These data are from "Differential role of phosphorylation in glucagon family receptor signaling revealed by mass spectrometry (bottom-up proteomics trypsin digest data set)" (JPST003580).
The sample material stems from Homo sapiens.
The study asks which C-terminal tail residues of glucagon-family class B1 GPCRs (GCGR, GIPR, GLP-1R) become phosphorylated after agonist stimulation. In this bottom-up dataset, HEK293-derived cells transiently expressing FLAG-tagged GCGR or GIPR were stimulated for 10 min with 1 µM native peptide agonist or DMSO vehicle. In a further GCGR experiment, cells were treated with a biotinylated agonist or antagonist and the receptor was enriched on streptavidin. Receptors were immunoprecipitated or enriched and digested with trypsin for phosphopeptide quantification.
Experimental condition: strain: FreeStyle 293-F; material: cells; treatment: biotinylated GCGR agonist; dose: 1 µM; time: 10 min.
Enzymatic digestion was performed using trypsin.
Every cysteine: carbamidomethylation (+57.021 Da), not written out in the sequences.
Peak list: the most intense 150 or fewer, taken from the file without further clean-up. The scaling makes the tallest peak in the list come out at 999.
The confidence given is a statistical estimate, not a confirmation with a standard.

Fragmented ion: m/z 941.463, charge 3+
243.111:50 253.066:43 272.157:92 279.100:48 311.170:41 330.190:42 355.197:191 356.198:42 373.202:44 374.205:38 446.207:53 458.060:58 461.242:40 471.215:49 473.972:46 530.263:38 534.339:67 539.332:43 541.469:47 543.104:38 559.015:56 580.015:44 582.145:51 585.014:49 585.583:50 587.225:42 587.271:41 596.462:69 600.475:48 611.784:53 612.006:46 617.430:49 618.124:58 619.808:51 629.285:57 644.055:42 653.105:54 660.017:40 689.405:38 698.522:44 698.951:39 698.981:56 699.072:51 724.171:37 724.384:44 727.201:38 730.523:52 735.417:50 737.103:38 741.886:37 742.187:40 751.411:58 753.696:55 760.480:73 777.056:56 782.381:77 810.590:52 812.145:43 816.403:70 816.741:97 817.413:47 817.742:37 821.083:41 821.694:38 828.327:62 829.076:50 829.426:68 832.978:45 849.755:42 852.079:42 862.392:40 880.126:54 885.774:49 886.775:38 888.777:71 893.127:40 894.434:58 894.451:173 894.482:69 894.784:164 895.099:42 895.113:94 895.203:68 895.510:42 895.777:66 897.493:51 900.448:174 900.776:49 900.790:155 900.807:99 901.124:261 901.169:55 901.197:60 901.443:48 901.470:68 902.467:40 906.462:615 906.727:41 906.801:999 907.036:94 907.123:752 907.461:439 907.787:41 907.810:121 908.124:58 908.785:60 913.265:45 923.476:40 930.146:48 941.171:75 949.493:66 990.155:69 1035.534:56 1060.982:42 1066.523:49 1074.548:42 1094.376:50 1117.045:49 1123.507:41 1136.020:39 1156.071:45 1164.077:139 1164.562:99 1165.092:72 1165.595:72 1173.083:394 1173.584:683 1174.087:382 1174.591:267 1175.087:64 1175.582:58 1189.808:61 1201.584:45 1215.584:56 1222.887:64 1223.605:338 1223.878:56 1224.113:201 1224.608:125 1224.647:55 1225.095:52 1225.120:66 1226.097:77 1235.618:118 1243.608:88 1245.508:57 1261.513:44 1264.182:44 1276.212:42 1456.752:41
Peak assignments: none
Hits: unknown